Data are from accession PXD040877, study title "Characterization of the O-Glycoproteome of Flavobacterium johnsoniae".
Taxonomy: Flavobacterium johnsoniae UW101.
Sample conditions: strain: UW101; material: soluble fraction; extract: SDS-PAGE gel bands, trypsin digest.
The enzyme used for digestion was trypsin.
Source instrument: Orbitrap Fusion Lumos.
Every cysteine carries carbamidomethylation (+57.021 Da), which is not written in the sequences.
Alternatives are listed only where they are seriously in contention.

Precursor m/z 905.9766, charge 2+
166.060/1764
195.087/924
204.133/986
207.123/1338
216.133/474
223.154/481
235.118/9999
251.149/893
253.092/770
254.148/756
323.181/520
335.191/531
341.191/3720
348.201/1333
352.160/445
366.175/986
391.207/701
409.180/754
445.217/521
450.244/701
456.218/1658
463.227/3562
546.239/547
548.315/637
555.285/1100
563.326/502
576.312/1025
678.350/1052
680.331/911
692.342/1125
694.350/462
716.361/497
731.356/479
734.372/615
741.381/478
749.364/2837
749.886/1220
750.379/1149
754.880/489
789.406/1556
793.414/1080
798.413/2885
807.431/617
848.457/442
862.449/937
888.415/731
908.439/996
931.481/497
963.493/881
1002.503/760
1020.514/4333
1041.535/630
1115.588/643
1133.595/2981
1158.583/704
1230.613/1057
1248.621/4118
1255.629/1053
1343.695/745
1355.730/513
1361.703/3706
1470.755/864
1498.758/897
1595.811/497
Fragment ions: y2+ at 204.133, y3+ at 341.191, y4+ at 456.218, y5+ at 555.285, y6+ at 692.342, y7+ at 749.364, y8+ at 862.449, y9+ at 963.493, y10+ at 1020.514, y11+ at 1133.595, y12+ at 1248.621, y13+ at 1361.703, y14+ at 1498.758, y14++ at 749.886, y15+ at 1595.811, y15++ at 798.413, b2+ at 216.133, b4+ at 450.244, b5+ at 563.326, b6+ at 678.350, b8+ at 848.457, b13+ at 1355.730, b14+ at 1470.755, y3-H2O+ at 323.181, y7-H2O+ at 731.356, y10-H2O+ at 1002.503, y11-H2O+ at 1115.588, y12-H2O+ at 1230.613, y13-H2O+ at 1343.695, y14-NH3++ at 741.381, y15-H2O++ at 789.406, internal GH at 195.087, internal PH-CO at 207.123, internal HL-CO at 223.154, internal PH at 235.118, internal HL at 251.149, internal DH at 253.092, internal PHL at 348.201, internal HVD at 352.160, internal HLN(+0.98) at 366.175, internal GHVD at 409.180, internal PHLN(+0.98) at 463.227, internal PHLN(+0.98)I at 576.312
Ranked matches:
* SKPHLN(+0.98)IGTIGHVDHGK: 99%
Elemental formula: C79H127N25O24; Theoretical neutral mass: 1809.9486 Da; Backbone bonds with an ion: 14 of 16; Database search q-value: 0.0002; Protein: Elongation factor Tu (tuf, A5FIJ9); Residues: 9-25; Protein's organism: Flavobacterium johnsoniae; Order not fixed by the main ion series: S1-K2, G16-K17